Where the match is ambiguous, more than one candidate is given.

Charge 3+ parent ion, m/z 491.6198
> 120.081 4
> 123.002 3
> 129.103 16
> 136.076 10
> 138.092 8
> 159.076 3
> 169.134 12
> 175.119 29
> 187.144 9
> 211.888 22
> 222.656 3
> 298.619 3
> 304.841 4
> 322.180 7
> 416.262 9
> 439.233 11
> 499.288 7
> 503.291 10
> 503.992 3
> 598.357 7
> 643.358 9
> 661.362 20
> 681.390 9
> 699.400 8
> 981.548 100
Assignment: KGEIAVTIGTSGAIR, probability 99%
Chemical formula: C63H113N19O21 | Theoretical neutral mass: 1471.8358 Da | Precursor error: +1.2 ppm | Explained intensity: 35% | Backbone bonds with an ion: 7 of 14 | From protein: Gluconokinase (gntK, P12011) | Location: 252-266 | Precursor neutral mass: 1471.838 Da | Order taken from the database: K1-A5, G9-T10, G12-I14
Assignments: 175.119 -> y1; 322.180 -> y7-H2O²⁺; 416.262 -> y4; 499.288 -> b5; 503.291 -> y5; 598.357 -> b6; 643.358 -> y7-H2O; 661.362 -> y7; 681.390 -> b7-H2O; 699.400 -> b7

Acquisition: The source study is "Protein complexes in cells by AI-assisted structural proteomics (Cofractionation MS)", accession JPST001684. The sample is from Bacillus subtilis subsp. subtilis str. 168. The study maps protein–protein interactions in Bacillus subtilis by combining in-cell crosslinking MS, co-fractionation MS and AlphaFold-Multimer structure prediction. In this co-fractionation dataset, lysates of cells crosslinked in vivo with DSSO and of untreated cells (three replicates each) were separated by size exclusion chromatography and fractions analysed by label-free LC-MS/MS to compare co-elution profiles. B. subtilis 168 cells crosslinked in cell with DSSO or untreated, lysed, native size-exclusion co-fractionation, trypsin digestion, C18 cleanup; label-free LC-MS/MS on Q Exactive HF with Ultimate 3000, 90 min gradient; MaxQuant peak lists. Recorded for this sample: strain: 168. Enzymatic digestion was performed using trypsin.